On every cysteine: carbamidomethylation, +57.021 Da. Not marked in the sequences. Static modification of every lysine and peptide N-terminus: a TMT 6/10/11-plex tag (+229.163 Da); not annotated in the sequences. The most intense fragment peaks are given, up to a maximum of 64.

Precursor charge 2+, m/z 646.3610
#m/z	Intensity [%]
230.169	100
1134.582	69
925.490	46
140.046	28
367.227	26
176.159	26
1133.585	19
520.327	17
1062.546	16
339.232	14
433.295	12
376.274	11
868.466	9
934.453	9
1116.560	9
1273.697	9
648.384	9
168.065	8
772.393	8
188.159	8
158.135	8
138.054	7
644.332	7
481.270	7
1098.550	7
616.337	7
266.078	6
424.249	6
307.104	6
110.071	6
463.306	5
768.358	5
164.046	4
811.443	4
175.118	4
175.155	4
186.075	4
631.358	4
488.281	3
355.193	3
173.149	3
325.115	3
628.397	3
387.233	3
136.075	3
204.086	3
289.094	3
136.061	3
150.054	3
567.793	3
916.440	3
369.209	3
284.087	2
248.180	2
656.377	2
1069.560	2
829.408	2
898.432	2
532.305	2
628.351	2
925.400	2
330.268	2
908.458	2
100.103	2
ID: HGGYQGSK
Assignment confidence: confident, 99%
Close rivals: nothing close
Formula: C51[13C]8H92N14[15N]2O16; Precursor mass error: -0.9 ppm; Explained intensity: 48%; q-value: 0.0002; Protein: Transmembrane protein 214 (NEMVEDRAFT_v1g244785, A7SEU8); Organism: Nematostella vectensis
Peak identities: 110.071 (imm(H)); 136.075 (imm(Y)); 230.169 (cleaved tag); 339.232 (a1); 367.227 (b1); 376.274 (y1); 424.249 (b2); 463.306 (y2); 481.270 (b3); 520.327 (y3); 616.337 (a4); 631.358 (y4-17); 644.332 (b4); 648.384 (y4); 772.393 (b5); 811.443 (y5); 829.408 (b6); 868.466 (y6); 898.432 (b7-18); 908.458 (y7-17); 916.440 (b7); 925.490 (y7)

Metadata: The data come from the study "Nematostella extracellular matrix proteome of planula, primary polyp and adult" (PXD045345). Organism of origin: Nematostella vectensis. Conditions of this sample: material: decellularized mesoglea (extracellular matrix). Proteins were subjected to digestion with trypsin. Data acquired on Q Exactive.